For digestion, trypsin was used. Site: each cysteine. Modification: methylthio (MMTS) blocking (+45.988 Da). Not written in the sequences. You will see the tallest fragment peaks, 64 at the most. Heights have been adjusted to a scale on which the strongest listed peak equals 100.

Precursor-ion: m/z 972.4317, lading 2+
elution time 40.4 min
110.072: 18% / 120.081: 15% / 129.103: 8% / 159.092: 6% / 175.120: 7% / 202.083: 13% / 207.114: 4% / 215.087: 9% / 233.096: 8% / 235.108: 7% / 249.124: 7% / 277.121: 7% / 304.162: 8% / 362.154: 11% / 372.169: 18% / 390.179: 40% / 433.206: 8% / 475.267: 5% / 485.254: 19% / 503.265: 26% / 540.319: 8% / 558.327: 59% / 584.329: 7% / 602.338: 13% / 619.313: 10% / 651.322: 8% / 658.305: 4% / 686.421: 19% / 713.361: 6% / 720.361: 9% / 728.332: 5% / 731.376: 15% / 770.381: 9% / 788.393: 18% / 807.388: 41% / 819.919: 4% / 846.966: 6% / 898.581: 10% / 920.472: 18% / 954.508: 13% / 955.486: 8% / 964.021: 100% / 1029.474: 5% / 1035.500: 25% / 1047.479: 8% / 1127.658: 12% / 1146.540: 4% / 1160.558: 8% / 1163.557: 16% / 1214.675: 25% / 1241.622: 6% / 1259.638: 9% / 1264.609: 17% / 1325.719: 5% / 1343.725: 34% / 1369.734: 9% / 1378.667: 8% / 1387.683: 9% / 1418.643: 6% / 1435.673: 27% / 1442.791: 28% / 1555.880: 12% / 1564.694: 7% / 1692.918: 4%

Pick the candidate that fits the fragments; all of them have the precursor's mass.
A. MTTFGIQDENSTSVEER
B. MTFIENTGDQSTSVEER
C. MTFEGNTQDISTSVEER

MTFEGNTQDISTSVEER, option C. Counting the matched b and y ions gives 8 for A, 8 for B and 12 for C.

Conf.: 99%
Fragment annotation:
| m/z | ion |
|---|---|
| 807.388 | y7+ |
| 1435.673 | y13+ |
| 1035.500 | y9+ |
| 920.472 | y8+ |
| 1264.609 | y11+ |
| 1163.557 | y10+ |
| 120.081 | immonium F |
| 362.154 | b3-H2O+ |
| 619.313 | y5+ |
| 215.087 | b2-H2O+ |
| 720.361 | y6+ |
| 304.162 | y2+ |
| 433.206 | y3+ |
| 233.096 | b2+ |
| 175.120 | y1+ |
| 1418.643 | y13-NH3+ |
| 1146.540 | y10-NH3+ |